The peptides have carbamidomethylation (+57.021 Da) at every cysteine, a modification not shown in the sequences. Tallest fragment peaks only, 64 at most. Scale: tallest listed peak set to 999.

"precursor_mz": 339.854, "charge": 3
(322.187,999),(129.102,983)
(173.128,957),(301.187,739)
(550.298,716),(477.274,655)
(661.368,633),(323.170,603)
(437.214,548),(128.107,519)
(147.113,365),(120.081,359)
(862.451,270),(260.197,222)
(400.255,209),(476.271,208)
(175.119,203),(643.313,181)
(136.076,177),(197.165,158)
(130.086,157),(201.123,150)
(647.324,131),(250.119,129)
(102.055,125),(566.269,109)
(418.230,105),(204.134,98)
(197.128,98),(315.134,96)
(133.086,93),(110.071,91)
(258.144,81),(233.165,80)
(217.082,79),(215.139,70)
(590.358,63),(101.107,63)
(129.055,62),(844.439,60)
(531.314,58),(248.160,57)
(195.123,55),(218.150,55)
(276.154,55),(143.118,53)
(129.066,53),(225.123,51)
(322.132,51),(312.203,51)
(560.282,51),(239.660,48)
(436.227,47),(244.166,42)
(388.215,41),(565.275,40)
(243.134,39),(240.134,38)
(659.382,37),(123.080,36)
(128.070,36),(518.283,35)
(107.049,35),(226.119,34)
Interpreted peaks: [(147.11, "y1"), (276.15, "y2"), (195.12, "y3++"), (518.28, "y4"), (647.32, "y5"), (388.22, "y6++"), (862.45, "y7"), (243.13, "b2"), (436.23, "b7++"), (129.10, "y1-H2O"), (130.09, "y1-NH3"), (258.14, "y2-H2O"), (844.44, "y7-H2O"), (225.12, "b2-H2O"), (128.11, "a1"), (215.14, "a2"), (101.11, "K immonium"), (102.06, "E immonium")]
Peptide call: (+42.01)-LSKEEIEK (prob. 50%)
Precursor neutral mass: 1016.540 Da

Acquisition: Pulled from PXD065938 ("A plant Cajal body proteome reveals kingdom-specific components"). The sample is from Nicotiana benthamiana. Sample details: material: leaf nuclear fractions and isolated Cajal bodies; extract: fluorescence-activated sorted nuclei and particles, crosslink reversed; method: label-free, Orbitrap Exploris 480, top20 HCD; pooled peak list. Digestion enzyme: trypsin. These are deconvoluted peaks, so an ion of higher charge, the precursor included, can appear at its 1+ m/z.